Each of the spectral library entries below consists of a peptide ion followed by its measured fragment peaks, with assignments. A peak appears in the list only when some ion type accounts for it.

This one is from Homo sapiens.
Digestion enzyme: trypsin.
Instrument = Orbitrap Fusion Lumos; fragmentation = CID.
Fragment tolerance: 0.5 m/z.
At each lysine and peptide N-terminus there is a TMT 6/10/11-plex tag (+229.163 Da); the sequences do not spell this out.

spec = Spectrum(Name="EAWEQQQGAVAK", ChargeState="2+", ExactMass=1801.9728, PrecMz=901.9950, mz=[359.1, 376.1, 377.1, 430.2, 447.1, 546.3, 588.1, 616.1, 674.3, 745.5, 802.3, 803.3, 845.2, 873.2, 874.3, 893.3, 913.4, 930.4, 1001.4, 1002.4, 1058.4, 1129.4, 1130.3, 1186.3, 1187.4, 1188.5, 1257.4, 1356.5, 1357.4, 1373.5, 1427.6, 1428.7, 1444.7, 1445.6], y=[24, 38, 9, 21, 38, 25, 13, 33, 42, 49, 26, 12, 8, 37, 17, 100, 13, 16, 22, 9, 34, 18, 12, 9, 25, 16, 14, 39, 19, 19, 32, 15, 26, 10], label=["b1", "y1", "y1 M+1", "b2", "y2", "y3", "a3", "b3", "y5", "b4", "y6", "y6 M+1", "a5", "b5", "b5 M+1", "precursor-H2O²⁺", "y7-NH3", "y7", "b6", "b6 M+1", "y8", "b7", "b7 M+1", "b8", "y9", "y9 M+1", "b9", "b10", "b10 M+1", "y10", "b11", "b11 M+1", "y11", "y11 M+1"])
Probability: 99%

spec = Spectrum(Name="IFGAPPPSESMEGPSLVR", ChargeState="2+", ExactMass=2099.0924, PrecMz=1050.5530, mz=[343.2, 472.0, 490.1, 530.1, 547.2, 590.1, 618.2, 619.2, 628.1, 975.2, 1041.4, 1326.5, 1385.5, 1386.4, 1464.6, 1465.5, 1472.5, 1473.6, 1482.6, 1483.5, 1529.6, 1530.5, 1553.6, 1610.7, 1611.8, 1757.7, 1758.7], y=[8, 7, 14, 9, 35, 31, 73, 13, 29, 11, 12, 7, 16, 14, 7, 9, 8, 9, 100, 68, 20, 7, 9, 14, 14, 21, 15], label=["b1", "b2-H2O", "b2", "b3-NH3", "b3", "a4", "b4", "b4 M+1", "y6", "y9", "precursor-H2O²⁺", "b11-NH3", "y13", "y13 M+1", "y14-H2O", "y14-NH3", "b12", "b12 M+1", "y14", "y14 M+1", "b13", "b13 M+1", "y15", "y16", "y16 M+1", "y17", "y17 M+1"])
Probability: 99%